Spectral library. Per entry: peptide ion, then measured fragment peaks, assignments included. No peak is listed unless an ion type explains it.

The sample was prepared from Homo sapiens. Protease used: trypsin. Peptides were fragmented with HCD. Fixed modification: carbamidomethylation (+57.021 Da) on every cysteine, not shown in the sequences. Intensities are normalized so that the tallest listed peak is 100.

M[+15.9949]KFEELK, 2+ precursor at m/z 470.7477
(120.082,25) <imm(F)>|(129.103,95) <y(1)-H2O+>|(130.087,41) <y(1)-NH3+>|(147.114,71) <y(1)+>|(212.140,34) <b(2)-CH4SO+>|(242.187,5) <y(2)-H2O+>|
(260.198,73) <y(2)+>|(276.139,20) <b(2)+>|(406.162,19) <internal FEE>|(438.746,56) <precursor-CH4SO++>|(518.284,24) <y(4)+>|(534.245,6) <b(4)-H2O+>|
(665.353,100) <y(5)+>|(681.292,26) <b(5)+>|(793.450,11) <y(6)+>
Reliability: 0.99

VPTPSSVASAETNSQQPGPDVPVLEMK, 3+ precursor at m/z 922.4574
(278.152,13) <y(2)+>|(367.160,13) <internal PGPD>|(439.251,8) <internal PVLE>|(466.228,13) <internal PGPDV>|(514.274,11) <y(9)++>|(520.281,8) <y(4)+>|
(591.314,42) <y(11)++>|(668.356,9) <b(7)+>|(716.398,49) <y(6)+>|(815.468,15) <y(7)+>|(897.459,80) <b(10)+>|(916.779,11) <precursor-NH3+++>|
(1026.505,18) <b(11)+>|(1027.530,24) <y(9)+>|(1084.563,13) <y(10)+>|(1127.566,8) <b(12)+>|(1181.619,100) <y(11)+>|(1234.595,24) <y(24)++>|
(1241.611,8) <b(13)+>|(1292.656,14) <y(12)-NH3+>|(1310.634,8) <b(14)-H2O+>|(1584.735,9) <b(16)+>
Reliability: 0.99

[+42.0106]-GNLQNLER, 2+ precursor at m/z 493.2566
(100.040,83) <b(1)+>|(101.072,8) <imm(Q)>|(102.056,10) <imm(E)>|(158.093,9) <y(1)-NH3+>|(175.120,93) <y(1)+>|(200.140,20) <internal NL-CO>|
(214.083,98) <b(2)+>|(228.134,11) <internal NL>|(299.172,26) <a(3)+>|(304.163,33) <y(2)+>|(309.158,6) <b(3)-H2O+>|(327.165,19) <b(3)+>|
(417.245,21) <y(3)+>|(531.291,80) <y(4)+>|(641.337,9) <y(5)-H2O+>|(642.322,42) <y(5)-NH3+>|(659.348,100) <y(5)+>
Reliability: 0.99